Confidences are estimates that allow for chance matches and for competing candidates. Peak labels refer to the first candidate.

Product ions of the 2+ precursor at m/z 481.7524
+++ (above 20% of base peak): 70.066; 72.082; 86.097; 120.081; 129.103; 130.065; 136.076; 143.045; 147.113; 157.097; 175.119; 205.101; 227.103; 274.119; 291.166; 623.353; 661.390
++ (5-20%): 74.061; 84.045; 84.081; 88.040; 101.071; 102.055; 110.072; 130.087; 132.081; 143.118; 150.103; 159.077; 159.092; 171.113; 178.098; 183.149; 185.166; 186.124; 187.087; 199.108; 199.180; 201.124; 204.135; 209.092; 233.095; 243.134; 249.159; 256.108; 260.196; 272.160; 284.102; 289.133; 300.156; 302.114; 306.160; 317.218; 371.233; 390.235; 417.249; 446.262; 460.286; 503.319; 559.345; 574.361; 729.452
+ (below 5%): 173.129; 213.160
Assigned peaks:
  147.113 y1
  204.135 y2
  291.166 y3
  390.235 y4
  503.319 y5
  574.361 y6
  661.390 y7
  302.114 b2
  129.103 y1-18
  130.087 y1-17
  186.124 y2-18
  284.102 b2-18
  88.040 a1
  274.119 a2
  272.160 int. SAI
  371.233 int. SAIV
  72.082 imm(V)
  84.081 imm(K-17)
  86.097 imm(L/I)
  159.092 imm(W)
First choice: DWSAIVSGK - high
Formula: C43H67N11O14; Explained intensity: 43%; Source protein: Apoptosis-linked gene 2-interacting protein X 1 (alx-1, P34552); Location: 245-253; Taxon: Caenorhabditis elegans; Neutral mass: 961.490 Da

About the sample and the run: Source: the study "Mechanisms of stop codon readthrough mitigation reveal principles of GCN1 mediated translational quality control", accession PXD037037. Species listed for the study: Caenorhabditis elegans and Homo sapiens. Proteolysis: trypsin. Fragmentation by HCD; spectra measured on Q Exactive HF.